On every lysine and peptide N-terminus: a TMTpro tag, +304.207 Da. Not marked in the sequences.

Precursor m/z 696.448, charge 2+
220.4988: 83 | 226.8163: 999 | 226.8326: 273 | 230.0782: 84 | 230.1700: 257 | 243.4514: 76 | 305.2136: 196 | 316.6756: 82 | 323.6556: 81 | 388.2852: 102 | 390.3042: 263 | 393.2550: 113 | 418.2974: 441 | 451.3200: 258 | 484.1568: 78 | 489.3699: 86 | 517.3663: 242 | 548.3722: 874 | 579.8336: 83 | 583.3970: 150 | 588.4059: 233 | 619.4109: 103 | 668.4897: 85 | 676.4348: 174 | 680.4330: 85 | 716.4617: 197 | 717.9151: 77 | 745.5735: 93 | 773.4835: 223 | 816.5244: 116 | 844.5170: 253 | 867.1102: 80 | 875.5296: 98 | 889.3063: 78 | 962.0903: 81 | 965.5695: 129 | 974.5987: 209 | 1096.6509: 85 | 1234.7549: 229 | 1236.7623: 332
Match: IVAQGAPK - 99%
Formula: C51[13C]14H112N12[15N]4O16
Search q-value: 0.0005
Measured neutral mass: 1390.881 Da
Order not fixed by the main ion series: none
Peak identities: y1 at 451.3200, y2 at 548.3722, y3 at 619.4109, y4 at 676.4348, y6 at 875.5296, y7 at 974.5987, b1 at 418.2974, b2 at 517.3663, b3 at 588.4059, b4 at 716.4617, b5 at 773.4835, b6 at 844.5170, a1 at 390.3042, a2 at 489.3699, a6 at 816.5244, whole tag at 305.2136

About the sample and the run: The protease used was trypsin. MS used: Orbitrap Fusion Lumos.